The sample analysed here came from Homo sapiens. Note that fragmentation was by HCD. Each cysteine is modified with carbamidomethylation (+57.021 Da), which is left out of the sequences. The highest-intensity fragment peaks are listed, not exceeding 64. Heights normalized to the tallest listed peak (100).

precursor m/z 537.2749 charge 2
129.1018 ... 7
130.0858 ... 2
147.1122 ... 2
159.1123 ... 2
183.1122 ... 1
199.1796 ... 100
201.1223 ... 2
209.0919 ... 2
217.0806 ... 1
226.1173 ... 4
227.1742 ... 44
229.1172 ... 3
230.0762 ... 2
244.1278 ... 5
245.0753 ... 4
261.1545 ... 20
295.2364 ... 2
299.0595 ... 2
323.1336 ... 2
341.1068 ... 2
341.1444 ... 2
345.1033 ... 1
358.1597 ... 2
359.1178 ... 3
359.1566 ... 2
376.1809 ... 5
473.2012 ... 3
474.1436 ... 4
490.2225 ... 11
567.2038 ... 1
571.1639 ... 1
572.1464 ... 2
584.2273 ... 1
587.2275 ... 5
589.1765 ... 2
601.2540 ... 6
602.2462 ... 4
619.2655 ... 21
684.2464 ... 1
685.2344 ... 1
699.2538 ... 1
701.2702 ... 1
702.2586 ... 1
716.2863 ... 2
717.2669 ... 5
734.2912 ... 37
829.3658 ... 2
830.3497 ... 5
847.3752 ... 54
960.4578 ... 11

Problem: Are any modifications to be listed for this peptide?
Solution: No, there is none to report.

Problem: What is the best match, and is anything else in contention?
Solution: {"ILIDENDNK": "near certain"}

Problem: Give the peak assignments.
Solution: 199.1796 is a2; 847.3752 is y7; 227.1742 is b2; 734.2912 is y6; 619.2655 is y5; 261.1545 is y2; 960.4578 is y8; 490.2225 is y4; 129.1018 is y1-H2O; 601.2540 is y5-H2O; 376.1809 is y3; 717.2669 is y6-NH3; 244.1278 is y2-NH3; 830.3497 is y7-NH3; 474.1436 is int(DEND); 245.0753 is int(DE); 229.1172 is int(ID); 473.2012 is y4-NH3; 359.1178 is int(DEN); 230.0762 is int(ND); 358.1597 is int(IDE); 829.3658 is y7-H2O; 341.1068 is int(DEN-H2O); 147.1122 is y1; 716.2863 is y6-H2O; 359.1566 is y3-NH3; 201.1223 is int(ID-CO); 130.0858 is y1-NH3; 217.0806 is int(DE-CO)